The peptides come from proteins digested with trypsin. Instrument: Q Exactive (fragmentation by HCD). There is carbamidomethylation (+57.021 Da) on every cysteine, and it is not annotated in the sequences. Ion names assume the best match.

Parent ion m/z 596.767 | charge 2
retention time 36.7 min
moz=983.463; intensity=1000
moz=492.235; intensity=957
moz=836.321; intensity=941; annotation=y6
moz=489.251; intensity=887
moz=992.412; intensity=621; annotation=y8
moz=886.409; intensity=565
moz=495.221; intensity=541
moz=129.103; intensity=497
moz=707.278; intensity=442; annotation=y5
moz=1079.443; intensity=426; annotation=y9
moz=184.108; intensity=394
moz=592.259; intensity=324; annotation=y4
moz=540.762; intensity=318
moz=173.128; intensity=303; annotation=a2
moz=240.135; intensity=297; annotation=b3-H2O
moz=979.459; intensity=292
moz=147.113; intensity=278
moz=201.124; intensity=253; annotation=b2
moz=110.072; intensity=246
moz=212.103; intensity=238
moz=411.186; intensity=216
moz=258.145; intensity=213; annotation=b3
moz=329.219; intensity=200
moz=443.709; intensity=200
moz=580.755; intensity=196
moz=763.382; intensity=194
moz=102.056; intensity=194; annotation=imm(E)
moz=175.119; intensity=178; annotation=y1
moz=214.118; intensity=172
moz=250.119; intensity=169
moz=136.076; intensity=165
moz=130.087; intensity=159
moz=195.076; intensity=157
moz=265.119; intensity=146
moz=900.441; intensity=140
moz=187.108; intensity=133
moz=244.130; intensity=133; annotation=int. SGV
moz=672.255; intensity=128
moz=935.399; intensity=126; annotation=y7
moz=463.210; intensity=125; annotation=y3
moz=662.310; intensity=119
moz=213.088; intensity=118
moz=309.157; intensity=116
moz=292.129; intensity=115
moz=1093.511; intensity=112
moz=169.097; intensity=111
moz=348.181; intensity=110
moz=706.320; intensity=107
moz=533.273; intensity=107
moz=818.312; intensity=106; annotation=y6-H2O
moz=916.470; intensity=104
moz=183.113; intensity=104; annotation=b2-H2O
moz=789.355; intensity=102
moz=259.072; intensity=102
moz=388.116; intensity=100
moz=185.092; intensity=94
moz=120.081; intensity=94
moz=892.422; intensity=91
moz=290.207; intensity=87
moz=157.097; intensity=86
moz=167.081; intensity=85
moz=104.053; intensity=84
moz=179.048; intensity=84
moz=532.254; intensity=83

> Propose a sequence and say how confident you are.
{"LSGVEDECQR": "confident, 99%"}